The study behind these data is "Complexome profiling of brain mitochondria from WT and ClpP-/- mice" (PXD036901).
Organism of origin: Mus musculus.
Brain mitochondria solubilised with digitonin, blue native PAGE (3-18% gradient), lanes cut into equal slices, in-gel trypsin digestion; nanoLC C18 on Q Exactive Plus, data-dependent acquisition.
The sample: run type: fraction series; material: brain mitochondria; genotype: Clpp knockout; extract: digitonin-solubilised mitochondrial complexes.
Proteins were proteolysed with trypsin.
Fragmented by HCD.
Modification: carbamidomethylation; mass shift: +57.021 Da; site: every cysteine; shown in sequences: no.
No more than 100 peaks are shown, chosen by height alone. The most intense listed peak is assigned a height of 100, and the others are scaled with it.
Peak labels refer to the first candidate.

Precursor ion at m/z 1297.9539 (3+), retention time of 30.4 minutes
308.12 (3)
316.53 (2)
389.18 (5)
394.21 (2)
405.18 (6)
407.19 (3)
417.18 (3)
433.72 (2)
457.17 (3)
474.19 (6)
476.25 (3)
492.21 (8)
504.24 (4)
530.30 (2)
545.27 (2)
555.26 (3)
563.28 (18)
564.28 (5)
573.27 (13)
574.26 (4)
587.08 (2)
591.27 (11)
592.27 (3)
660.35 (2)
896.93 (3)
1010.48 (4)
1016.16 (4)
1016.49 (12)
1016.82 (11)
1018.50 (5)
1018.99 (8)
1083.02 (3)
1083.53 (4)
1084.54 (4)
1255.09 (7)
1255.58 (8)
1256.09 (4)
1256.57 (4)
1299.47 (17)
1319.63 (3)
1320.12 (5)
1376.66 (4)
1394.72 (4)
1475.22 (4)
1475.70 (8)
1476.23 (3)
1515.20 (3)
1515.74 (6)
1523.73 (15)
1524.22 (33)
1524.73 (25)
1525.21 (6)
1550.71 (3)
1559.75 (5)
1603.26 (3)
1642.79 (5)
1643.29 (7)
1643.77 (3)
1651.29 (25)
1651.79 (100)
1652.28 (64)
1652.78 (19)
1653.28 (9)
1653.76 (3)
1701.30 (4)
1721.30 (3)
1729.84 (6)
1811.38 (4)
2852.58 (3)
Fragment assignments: y4 at 530.30; y10 at 1084.54; y13 at 1394.72; y14 at 1523.73; y20(2+) at 1018.50; y21(2+) at 1083.02; y25(2+) at 1255.09; y26(2+) at 1319.63; y29(2+) at 1475.22; y33(2+) at 1651.29; b5 at 492.21; b6 at 591.27; y12-H2O(2+) at 660.35; y30-NH3(2+) at 1515.20; y31-NH3(2+) at 1550.71; y33-NH3(2+) at 1642.79; b4-H2O at 417.18; b5-H2O at 474.19; b6-H2O at 573.27; a6 at 563.28; internal SYG at 308.12; internal PSYG at 405.18; internal SYGV at 407.19; a6 isotope at 564.28; b6-H2O isotope at 574.26; b6 isotope at 592.27; y20(2+) isotope at 1018.99; y21(2+) isotope at 1083.53; y14 isotope at 1524.73; y33-NH3(2+) isotope at 1643.29
What it could be:
- SPSYGVPSAPPTLEGSAEEPFPGGGEGPRPGPSSEQLNR: fairly high
PTMs: none
Elemental formula: C168H255N47O60
Matched intensity: 35%
Bonds covered: 11 of 38
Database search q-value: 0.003
Protein's organism: Mus musculus
Measured neutral mass: 3890.840 Da